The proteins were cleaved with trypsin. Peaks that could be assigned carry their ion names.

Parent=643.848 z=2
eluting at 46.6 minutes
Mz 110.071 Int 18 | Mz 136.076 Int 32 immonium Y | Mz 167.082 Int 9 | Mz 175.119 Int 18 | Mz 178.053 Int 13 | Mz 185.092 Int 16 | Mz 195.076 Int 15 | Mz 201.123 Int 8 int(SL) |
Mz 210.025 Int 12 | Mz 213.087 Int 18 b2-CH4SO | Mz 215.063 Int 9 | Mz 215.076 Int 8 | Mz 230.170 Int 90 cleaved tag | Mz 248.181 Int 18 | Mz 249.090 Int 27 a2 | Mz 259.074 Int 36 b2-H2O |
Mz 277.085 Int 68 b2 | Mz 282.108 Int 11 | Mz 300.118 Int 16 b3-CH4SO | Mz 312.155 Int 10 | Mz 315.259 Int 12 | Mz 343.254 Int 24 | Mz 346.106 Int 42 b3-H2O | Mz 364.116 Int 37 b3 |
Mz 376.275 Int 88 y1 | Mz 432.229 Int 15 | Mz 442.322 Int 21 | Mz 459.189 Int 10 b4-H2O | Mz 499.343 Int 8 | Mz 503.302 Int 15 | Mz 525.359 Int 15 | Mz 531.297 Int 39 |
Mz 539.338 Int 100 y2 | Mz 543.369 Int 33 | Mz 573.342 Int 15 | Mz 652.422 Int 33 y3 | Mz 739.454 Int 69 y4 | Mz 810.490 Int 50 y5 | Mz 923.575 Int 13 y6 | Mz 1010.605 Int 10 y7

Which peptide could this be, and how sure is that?
M(ox)ESLASLYK(tmt) (confidence 0.99)

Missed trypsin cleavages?
No, none.

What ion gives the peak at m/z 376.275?
The ion observed at m/z 376.275 is y1. It represents the last residue (K), charge 1+.

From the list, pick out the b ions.
b2 and b3.